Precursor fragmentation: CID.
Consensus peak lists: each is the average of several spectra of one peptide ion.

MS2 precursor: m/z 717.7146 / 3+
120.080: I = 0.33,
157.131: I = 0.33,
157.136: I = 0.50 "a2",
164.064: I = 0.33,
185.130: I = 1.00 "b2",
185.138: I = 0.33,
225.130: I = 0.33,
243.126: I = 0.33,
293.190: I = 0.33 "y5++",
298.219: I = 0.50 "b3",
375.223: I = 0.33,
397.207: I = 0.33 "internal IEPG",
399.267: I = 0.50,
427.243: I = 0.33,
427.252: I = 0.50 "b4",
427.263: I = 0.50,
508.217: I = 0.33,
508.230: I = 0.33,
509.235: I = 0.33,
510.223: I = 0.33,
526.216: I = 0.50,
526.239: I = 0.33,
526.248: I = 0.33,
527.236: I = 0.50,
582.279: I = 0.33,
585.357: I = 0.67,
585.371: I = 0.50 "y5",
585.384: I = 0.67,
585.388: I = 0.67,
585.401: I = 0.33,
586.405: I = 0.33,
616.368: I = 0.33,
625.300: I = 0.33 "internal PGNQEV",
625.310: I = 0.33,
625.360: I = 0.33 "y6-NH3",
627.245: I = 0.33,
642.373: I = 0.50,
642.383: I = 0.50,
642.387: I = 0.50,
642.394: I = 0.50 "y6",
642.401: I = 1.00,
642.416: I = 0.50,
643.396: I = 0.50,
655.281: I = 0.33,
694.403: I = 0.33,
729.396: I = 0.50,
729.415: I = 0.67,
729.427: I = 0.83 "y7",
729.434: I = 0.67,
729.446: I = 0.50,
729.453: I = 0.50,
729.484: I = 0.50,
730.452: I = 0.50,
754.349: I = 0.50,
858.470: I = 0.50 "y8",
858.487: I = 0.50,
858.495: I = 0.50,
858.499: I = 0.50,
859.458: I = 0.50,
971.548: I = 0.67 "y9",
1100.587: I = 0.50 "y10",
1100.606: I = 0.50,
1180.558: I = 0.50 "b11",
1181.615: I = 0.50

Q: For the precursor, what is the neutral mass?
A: 2150.122 Da [(m/z − 1.00728) × 3].

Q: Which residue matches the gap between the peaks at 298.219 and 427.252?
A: Subtraction gives 129.033, which matches the residue mass of glutamate (E) (129.043).

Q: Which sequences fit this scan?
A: AIIEPGNQEVEIESGPISLR (very high)

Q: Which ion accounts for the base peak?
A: The signal at m/z 185.130 is annotated b2: the first 2 residues (AI), charge 1+.

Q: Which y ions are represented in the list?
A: y5, y6, y7, y8, y9 and y10.